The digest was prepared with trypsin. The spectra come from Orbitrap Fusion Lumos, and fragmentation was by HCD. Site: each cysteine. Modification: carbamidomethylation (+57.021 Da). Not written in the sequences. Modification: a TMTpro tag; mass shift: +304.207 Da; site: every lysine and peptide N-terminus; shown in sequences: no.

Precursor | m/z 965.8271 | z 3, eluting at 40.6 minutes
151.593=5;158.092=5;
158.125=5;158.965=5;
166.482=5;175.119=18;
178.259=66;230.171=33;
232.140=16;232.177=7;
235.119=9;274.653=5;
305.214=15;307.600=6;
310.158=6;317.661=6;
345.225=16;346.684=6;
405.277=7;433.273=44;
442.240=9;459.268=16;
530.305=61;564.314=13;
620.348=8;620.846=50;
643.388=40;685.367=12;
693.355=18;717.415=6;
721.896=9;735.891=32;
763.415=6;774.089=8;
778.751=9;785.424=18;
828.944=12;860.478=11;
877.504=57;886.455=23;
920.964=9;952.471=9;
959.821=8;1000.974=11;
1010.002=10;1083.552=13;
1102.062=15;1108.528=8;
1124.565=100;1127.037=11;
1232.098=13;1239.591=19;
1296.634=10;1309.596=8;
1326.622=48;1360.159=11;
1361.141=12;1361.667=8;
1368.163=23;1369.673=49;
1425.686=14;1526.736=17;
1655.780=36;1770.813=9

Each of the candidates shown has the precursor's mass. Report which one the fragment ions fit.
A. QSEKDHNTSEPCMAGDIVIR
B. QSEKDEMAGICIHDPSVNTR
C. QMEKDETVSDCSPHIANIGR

C
b and y ions with a match: 3 for A, 3 for B and 26 for C.

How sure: very high, 99%
Explained peaks: 175.119 = y1, 232.140 = y2, 345.225 = y3, 459.268 = y4, 530.305 = y5, 643.388 = y6, 877.504 = y8, 1124.565 = y10, 1239.591 = y11, 1326.622 = y12, 1425.686 = y13, 1526.736 = y14, 1655.780 = y15, 1770.813 = y16, 1102.062 = y17++, 1232.098 = y19++, 433.273 = b1, 564.314 = b2, 693.355 = b3, 620.846 = b5++, 685.367 = b6++, 735.891 = b7++, 785.424 = b8++, 828.944 = b9++, 886.455 = b10++, 1127.037 = b14++, 158.092 = y1-NH3, 442.240 = y4-NH3, 763.415 = y7-NH3, 860.478 = y8-NH3, 1309.596 = y12-NH3, 1000.974 = b12-H2O++, 405.277 = a1, 959.821 = parent-H2O+++, 235.119 = internal PH, 305.214 = intact tag